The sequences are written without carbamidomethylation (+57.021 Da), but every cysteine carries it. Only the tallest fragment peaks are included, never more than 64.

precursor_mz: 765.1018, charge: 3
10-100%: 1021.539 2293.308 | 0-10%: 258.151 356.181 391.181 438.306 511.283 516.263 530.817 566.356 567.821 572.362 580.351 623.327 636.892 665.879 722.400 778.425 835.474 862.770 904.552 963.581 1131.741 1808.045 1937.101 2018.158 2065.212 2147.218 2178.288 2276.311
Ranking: {"DLKEHVIKPVIPEKYLDEK": "99%"}
Mods: none
Molecular formula: C106H173N25O31
Error: +4.6 ppm
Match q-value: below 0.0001
Measured neutral mass: 2292.284 Da
Order not shown by the fragments: P12-L16
Assignments: 391.181 (y3); 1021.539 (y8); 567.821 (y9++); 665.879 (y11++); 1808.045 (y15); 1937.101 (y16); 2065.212 (y17); 2178.288 (y18); 623.327 (b5); 722.400 (b6); 835.474 (b7); 963.581 (b8); 530.817 (b9++); 580.351 (b10++); 636.892 (b11++); 2018.158 (b17); 2147.218 (b18); 258.151 (y2-H2O); 2293.308 (prec)

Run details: Species sampled: Arabidopsis thaliana. Enzyme used for proteolysis: trypsin. Instrument and fragmentation method: timsTOF Pro, CID.